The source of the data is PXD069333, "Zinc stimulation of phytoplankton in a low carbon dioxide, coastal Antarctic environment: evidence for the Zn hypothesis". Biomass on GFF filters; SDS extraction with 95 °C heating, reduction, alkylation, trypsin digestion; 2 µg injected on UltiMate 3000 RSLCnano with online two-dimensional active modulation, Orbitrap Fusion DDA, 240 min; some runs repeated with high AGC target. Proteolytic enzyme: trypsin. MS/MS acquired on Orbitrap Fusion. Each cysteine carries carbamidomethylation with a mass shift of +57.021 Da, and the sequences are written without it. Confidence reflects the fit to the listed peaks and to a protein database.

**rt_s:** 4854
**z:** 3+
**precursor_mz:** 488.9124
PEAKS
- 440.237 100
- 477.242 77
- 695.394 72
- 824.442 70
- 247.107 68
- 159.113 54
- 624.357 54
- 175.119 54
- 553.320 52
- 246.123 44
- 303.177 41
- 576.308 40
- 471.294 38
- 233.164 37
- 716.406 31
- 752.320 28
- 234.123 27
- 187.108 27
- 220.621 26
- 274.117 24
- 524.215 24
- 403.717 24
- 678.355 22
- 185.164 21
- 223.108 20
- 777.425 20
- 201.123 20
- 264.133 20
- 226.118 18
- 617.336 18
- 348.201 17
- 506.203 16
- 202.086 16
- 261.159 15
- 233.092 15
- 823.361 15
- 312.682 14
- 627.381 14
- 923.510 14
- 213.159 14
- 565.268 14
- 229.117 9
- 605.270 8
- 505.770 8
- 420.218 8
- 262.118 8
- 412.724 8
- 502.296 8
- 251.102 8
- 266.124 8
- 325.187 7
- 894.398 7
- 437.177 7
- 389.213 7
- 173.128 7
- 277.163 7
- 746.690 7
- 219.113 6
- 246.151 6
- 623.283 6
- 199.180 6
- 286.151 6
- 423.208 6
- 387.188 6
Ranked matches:
  QYYSVEAAIHQR	99%
Mods: none
Formula: C65H97N19O20
Mass error: -0.2 ppm
Intensity explained: 58%
Precursor neutral mass: 1463.715 Da
Residues whose order the peaks leave open: Q1-Y3
Interpreted peaks: 175.119 -> y(1); 303.177 -> y(2); 440.237 -> y(3); 220.621 -> y(3)²⁺; 553.320 -> y(4); 277.163 -> y(4)²⁺; 624.357 -> y(5); 312.682 -> y(5)²⁺; 695.394 -> y(6); 348.201 -> y(6)²⁺; 824.442 -> y(7); 412.724 -> y(7)²⁺; 923.510 -> y(8); 505.770 -> y(9)²⁺; 286.151 -> y(2)-NH3; 423.208 -> y(3)-NH3; 403.717 -> y(7)-H2O²⁺; 274.117 -> b(2)-H2O; 437.177 -> b(3)-H2O; 524.215 -> b(4)-H2O; 623.283 -> b(5)-H2O; 752.320 -> b(6)-H2O; 823.361 -> b(7)-H2O; 894.398 -> b(8)-H2O; 264.133 -> a(2); 159.113 -> SV-CO internal; 187.108 -> SV internal; 201.123 -> VE-CO internal; 223.108 -> YS-CO internal; 229.117 -> VE internal; 233.092 -> YS-H2O internal; 251.102 -> YS internal; 266.124 -> HQ internal; 387.188 -> SVEA internal